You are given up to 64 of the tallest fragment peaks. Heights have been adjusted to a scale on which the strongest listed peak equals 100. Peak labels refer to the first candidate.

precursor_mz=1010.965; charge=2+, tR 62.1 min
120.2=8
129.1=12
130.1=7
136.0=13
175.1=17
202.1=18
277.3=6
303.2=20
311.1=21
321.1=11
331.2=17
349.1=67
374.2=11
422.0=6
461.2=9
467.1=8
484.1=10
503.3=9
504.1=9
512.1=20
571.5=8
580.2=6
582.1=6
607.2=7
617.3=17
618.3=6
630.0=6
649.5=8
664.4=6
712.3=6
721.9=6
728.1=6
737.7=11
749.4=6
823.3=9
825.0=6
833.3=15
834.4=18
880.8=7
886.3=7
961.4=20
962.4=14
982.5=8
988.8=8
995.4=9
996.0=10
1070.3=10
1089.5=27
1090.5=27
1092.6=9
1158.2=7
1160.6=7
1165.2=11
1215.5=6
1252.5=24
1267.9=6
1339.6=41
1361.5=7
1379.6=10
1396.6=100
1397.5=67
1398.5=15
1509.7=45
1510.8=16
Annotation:
- y_1+, 175.1
- y_2+, 303.2
- y_3+, 374.2
- y_4+, 503.3
- y_5+, 617.3
- y_7+, 833.3
- y_8+, 961.4
- y_9+, 1089.5
- y_10+, 1252.5
- y_11+, 1339.6
- y_12+, 1396.6
- y_13+, 1509.7
- b_2+, 202.1
- b_3+, 349.1
- b_4+, 512.1
- y_6-H2O+, 712.3
- y_12-NH3+, 1379.6
- b_3-H2O+, 331.2
- b_5-H2O+, 607.2
- b_6-H2O+, 664.4
- a_3+, 321.1
- a_4+, 484.1
- a_10+, 1160.6
- imm. F, 120.2
- imm. Y, 136.0
- y_5+ isotope, 618.3
- y_8+ isotope, 962.4
- y_12+ isotope, 1397.5
- y_13+ isotope, 1510.8
Rank 1: NSFYIGSYQQCINEAQR
Confidence in the match: 0.99
Formula: C87H129N25O29S; Monoisotopic mass: 2019.9109 Da; Order taken from the database: N1-S2, C11-I12

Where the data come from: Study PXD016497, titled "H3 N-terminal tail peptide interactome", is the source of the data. The specimen is from Xenopus laevis. Recorded for this sample: material: egg extract; extract: biotinylated H3.3 N-terminal tail peptide pull-down, streptavidin beads. The protease here was trypsin. For these measurements the instrument was Orbitrap Fusion and fragmentation was done by HCD. Expect fragment mass errors of up to 0.5 m/z.